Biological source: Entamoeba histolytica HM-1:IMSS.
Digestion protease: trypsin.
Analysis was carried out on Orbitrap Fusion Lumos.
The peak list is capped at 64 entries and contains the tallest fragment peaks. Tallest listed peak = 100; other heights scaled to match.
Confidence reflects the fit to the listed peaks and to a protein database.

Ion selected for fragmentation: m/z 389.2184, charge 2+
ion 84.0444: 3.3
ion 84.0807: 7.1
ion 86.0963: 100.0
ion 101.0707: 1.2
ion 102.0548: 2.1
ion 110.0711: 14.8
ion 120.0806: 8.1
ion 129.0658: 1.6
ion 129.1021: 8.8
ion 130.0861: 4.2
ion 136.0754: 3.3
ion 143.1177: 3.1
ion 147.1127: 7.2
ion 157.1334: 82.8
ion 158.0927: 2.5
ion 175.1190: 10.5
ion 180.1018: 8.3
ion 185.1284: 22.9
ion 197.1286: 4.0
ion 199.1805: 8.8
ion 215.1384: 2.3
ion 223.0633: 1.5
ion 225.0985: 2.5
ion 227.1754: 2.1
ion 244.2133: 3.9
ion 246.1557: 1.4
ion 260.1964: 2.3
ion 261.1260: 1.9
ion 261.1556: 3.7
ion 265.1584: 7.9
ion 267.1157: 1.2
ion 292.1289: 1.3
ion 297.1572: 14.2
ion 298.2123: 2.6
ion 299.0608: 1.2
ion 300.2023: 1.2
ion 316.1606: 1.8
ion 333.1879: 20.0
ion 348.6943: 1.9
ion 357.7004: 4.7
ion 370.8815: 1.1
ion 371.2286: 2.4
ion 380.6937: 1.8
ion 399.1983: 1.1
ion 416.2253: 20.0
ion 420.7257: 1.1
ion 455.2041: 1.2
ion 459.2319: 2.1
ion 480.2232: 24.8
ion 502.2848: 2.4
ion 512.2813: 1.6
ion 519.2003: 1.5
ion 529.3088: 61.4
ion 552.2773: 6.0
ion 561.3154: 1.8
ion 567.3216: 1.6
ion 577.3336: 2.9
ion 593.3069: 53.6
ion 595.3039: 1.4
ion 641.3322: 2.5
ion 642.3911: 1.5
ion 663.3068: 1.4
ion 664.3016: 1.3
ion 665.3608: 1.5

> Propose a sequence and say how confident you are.
AILM(ox)SAR (0.99)

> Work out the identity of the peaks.
L/I immonium at 86.0963, a2 at 157.1334, y5-CH4SO at 529.3088, y5 at 593.3069, y4 at 480.2232, b2 at 185.1284, y4-CH4SO at 416.2253, y3 at 333.1879, y5²⁺ at 297.1572, y1 at 175.1190, int IL-CO at 199.1805, y5-CH4SO²⁺ at 265.1584, b3 at 298.2123, y1-NH3 at 158.0927, int IL at 227.1754, int LM(ox) at 261.1260, y3-NH3 at 316.1606, y6-CH4SO at 642.3911, y2 at 246.1557

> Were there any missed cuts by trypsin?
Count: 0.

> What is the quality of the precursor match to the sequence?
The mass error is +1.0 ppm, as the calculated m/z is 389.2180.

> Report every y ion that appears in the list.
y1, y2, y3, y4 and y5.

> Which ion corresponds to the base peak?
That's L/I immonium at m/z 86.0963, in other words the immonium ion of leucine or isoleucine.